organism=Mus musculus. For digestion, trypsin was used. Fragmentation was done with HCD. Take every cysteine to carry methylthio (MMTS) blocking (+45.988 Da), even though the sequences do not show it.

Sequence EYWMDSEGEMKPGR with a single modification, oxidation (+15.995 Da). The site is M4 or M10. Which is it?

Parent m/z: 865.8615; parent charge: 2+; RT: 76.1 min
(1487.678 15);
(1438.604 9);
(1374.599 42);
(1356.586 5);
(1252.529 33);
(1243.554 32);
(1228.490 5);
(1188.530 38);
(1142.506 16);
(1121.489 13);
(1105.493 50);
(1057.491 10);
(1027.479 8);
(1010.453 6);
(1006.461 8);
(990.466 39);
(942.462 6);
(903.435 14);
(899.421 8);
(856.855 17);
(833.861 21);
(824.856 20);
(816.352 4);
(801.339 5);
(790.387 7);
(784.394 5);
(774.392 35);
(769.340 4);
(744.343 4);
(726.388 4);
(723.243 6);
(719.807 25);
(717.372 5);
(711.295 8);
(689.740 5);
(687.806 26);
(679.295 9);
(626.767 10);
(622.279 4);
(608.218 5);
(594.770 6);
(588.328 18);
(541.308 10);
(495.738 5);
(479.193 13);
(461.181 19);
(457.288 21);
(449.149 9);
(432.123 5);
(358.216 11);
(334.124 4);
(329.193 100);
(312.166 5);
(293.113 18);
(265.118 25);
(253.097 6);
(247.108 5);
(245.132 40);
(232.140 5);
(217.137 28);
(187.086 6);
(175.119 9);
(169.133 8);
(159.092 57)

The fragment evidence, y7 at 774.392, y9 at 990.466 and y10 at 1105.493, agrees with M4 but not with M10. The modified residue is M4: EYWM(ox)DSEGEMKPGR.

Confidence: 99%
Annotation:
| m/z | ion |
|---|---|
| 175.119 | y1 |
| 232.140 | y2 |
| 329.193 | y3 |
| 457.288 | y4 |
| 588.328 | y5 |
| 717.372 | y6 |
| 774.392 | y7 |
| 903.435 | y8 |
| 990.466 | y9 |
| 495.738 | y9++ |
| 1105.493 | y10 |
| 1252.529 | y11 |
| 626.767 | y11++ |
| 1438.604 | y12 |
| 719.807 | y12++ |
| 801.339 | y13++ |
| 293.113 | b2 |
| 479.193 | b3 |
| 312.166 | y3-NH3 |
| 1188.530 | y11-CH4SO |
| 594.770 | y11-CH4SO++ |
| 687.806 | y12-CH4SO++ |
| 711.295 | y12-NH3++ |
| 769.340 | y13-CH4SO++ |
| 461.181 | b3-H2O |
| 608.218 | b4-H2O |
| 723.243 | b5-H2O |
| 265.118 | a2 |
| 833.861 | prec-CH4SO++ |
| 856.855 | prec-H2O++ |
| 334.124 | int. WM(ox) |
| 449.149 | int. WM(ox)D |
| 159.092 | imm. W |
Likely co-fragmented peptide: IMIMTDQDQDGSHIK [z=2] - b2 245.132, b3 358.216, y5 541.308, y7 784.394, y8 899.421, y9 1027.479, y10 1142.506, y11 1243.554, y12 1374.599, y13 1487.678